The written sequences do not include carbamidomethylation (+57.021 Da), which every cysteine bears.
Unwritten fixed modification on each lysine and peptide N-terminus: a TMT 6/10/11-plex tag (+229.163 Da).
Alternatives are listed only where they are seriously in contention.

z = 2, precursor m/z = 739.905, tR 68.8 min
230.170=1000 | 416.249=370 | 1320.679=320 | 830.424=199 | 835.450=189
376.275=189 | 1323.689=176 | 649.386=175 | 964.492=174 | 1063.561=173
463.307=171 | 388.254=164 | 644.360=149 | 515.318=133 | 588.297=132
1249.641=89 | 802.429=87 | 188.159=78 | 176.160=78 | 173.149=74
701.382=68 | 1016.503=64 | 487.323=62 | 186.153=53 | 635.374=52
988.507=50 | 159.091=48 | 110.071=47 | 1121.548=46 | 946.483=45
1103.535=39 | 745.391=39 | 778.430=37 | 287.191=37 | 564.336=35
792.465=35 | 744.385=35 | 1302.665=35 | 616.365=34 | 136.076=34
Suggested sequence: WVEGEWSK
Confidence: favoured, 70%
Precursor neutral mass: 1477.795 Da
Assigned peaks:
* 159.091 = Imm-W
* 230.170 = tag ion
* 376.275 = y1
* 388.254 = a1
* 416.249 = b1
* 463.307 = y2
* 487.323 = a2
* 515.318 = b2
* 616.365 = a3
* 644.360 = b3
* 649.386 = y3
* 701.382 = b4
* 778.430 = y4
* 802.429 = a5
* 830.424 = b5
* 835.450 = y5
* 946.483 = y6-18
* 964.492 = y6
* 988.507 = a6
* 1016.503 = b6
* 1063.561 = y7
* 1103.535 = b7

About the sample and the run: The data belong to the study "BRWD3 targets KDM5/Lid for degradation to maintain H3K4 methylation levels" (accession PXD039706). The material is from Drosophila melanogaster. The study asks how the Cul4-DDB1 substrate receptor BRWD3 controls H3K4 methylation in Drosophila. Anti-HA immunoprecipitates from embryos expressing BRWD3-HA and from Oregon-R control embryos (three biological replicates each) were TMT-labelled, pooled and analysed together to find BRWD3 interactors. Digestion enzyme: trypsin. MS2 spectra: HCD, acquired on Orbitrap Fusion.